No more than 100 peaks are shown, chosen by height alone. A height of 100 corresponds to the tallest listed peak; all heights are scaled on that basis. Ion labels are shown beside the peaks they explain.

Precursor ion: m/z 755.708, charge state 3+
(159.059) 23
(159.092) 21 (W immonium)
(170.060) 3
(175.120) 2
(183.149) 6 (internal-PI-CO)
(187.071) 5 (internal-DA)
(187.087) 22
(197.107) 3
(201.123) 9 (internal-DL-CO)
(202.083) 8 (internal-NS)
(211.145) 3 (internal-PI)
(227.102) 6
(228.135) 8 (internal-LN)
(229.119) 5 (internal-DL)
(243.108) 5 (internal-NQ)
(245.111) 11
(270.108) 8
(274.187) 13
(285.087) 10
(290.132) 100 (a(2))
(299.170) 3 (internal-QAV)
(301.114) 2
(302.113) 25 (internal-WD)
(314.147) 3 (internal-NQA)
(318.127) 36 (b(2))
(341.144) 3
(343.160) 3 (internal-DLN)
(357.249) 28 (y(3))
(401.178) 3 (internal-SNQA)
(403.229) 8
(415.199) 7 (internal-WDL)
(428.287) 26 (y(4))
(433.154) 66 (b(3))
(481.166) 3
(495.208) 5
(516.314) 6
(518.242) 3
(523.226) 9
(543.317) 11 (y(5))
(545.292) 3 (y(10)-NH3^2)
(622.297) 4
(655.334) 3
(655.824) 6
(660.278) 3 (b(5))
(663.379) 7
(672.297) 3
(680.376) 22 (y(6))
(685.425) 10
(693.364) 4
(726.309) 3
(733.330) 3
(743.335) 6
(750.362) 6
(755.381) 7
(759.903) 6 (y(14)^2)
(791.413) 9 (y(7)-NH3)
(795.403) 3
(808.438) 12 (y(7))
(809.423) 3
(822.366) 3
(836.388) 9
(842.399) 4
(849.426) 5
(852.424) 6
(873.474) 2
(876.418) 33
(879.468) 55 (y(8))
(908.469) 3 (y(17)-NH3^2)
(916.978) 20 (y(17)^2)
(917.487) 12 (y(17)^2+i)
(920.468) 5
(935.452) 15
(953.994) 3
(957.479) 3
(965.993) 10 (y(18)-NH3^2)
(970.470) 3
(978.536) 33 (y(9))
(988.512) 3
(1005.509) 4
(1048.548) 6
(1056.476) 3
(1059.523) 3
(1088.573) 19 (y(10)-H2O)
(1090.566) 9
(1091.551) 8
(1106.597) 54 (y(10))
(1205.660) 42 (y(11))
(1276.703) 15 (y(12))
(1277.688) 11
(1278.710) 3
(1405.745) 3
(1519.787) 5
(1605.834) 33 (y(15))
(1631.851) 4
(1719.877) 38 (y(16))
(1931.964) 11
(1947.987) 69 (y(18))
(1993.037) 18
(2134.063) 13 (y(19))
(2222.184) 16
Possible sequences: {"MWDLNSNQAVQVAQHDAPIK": "99%"}
Formula: C98H153N29O31S
Matched intensity: 68%
Bond coverage: 16 of 19
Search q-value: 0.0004
Taxon: Nematostella vectensis
Precursor neutral mass: 2264.102 Da

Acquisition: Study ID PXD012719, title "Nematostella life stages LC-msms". In terms of species, the sample is from Nematostella vectensis. For digestion, trypsin was used. The experiment used Q Exactive as its mass spectrometer. Charge deconvolution was applied to those fragments whose charge was readable.